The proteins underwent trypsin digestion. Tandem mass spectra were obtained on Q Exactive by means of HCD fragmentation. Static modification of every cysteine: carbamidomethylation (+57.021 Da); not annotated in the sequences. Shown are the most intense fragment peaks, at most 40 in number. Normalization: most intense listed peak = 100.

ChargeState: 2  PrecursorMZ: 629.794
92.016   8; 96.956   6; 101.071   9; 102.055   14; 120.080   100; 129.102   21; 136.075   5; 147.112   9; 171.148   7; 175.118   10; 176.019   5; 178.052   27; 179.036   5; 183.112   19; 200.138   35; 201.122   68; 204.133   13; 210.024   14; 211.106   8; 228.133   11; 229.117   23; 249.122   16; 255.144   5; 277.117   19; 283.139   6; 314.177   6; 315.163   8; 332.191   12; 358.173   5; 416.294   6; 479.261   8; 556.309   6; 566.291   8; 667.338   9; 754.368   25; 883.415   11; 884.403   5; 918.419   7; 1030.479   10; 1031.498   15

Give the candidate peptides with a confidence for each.
  EVFESTSFQGK (fairly high, 90%)

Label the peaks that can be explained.
101.071: imm. Q; 102.055: a1; 120.080: imm. F; 129.102: y1-H2O; 147.112: y1; 201.122: a2; 204.133: y2; 211.106: b2-H2O; 229.117: b2; 249.122: int. FE-CO; 277.117: int. FE; 315.163: y3-NH3; 332.191: y3; 358.173: b3-H2O; 479.261: y4; 566.291: y5; 667.338: y6; 754.368: y7; 883.415: y8; 1030.479: y9

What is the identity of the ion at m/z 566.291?
The identity of the m/z 566.291 peak is y5: the last 5 residues (SFQGK), charge 1+.

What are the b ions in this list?
b2.

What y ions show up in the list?
y1, y2, y3, y4, y5, y6, y7, y8 and y9.